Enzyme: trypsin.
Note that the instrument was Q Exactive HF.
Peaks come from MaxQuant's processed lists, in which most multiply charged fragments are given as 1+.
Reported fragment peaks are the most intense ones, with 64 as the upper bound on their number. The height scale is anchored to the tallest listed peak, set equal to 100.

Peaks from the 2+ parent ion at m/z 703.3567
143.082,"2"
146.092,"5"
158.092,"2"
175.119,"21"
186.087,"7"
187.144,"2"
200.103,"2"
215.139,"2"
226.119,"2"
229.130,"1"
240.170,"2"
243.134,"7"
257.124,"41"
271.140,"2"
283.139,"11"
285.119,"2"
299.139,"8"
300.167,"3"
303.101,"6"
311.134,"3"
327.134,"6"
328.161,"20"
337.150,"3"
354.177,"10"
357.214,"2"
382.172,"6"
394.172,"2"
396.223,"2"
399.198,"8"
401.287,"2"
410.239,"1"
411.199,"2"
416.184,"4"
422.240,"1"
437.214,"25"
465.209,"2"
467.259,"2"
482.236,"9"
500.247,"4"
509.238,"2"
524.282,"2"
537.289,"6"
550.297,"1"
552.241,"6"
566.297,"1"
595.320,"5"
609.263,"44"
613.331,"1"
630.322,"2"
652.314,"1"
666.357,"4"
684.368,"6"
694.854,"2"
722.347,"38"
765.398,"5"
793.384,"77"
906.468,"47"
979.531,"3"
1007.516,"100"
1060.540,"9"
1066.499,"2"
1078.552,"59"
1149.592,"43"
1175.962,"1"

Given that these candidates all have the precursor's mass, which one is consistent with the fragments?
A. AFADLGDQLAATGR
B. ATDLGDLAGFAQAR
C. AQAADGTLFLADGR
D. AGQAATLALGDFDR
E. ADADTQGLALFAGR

D.

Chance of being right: 0.99
Peaks accounted for:
143.082 int(AA)
158.092 y(1)-17
175.119 y(1)
186.087 int(GQ)
187.144 int(TL-28)
200.103 int(QA)
215.139 int(TL)
229.130 a(3)
257.124 b(3)
271.140 int(QAA)
300.167 a(4)
311.134 b(4)-17
328.161 b(4)
357.214 int(AATL)
382.172 b(5)-17
399.198 b(5)
437.214 y(3)
482.236 b(6)-18
500.247 b(6)
552.241 y(4)
566.297 y(11)-18^2
595.320 b(7)-18
609.263 y(5)
613.331 b(7)
630.322 y(12)-18^2
666.357 b(8)-18
684.368 b(8)
722.347 y(6)
793.384 y(7)
906.468 y(8)
1007.516 y(9)
1060.540 y(10)-18
1078.552 y(10)
1149.592 y(11)